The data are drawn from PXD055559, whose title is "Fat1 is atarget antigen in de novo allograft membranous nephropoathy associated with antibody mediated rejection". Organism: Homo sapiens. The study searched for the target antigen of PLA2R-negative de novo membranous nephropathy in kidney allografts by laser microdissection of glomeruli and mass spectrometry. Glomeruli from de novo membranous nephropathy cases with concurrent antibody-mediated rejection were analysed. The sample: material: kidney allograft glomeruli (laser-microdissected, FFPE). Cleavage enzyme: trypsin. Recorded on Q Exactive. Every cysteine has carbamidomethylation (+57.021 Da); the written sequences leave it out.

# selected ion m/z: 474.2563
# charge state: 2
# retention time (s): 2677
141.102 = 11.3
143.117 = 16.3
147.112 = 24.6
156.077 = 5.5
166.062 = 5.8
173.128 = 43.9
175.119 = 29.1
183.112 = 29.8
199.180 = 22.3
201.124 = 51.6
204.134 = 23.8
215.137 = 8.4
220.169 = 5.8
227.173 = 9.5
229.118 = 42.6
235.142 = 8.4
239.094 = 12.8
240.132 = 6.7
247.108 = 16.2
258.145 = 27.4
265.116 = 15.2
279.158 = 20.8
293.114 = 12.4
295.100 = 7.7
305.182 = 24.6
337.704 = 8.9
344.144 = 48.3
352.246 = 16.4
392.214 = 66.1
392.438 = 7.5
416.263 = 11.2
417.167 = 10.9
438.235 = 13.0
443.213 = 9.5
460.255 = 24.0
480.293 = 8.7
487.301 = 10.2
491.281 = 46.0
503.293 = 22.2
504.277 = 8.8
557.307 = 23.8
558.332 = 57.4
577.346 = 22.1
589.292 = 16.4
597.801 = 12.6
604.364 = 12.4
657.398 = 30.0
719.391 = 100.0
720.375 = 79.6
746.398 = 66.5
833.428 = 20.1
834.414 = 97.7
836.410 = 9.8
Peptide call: LDDLVSTGK 99%
Modifications: none | Molecular formula: C40H70N10O16 | Theoretical neutral mass: 946.4971 Da | Mass error: +1.0 ppm | Intensity explained: 41% | Cleavages seen: 8 of 8 | Order not fixed by the main ion series: none
Identified fragments:
147.112  y(1)
201.124  a(2)
204.134  y(2)
229.118  b(2)
305.182  y(3)
344.144  b(3)
392.214  y(4)
443.213  internal DDLV
491.281  y(5)
604.364  y(6)
719.391  y(7)
834.414  y(8)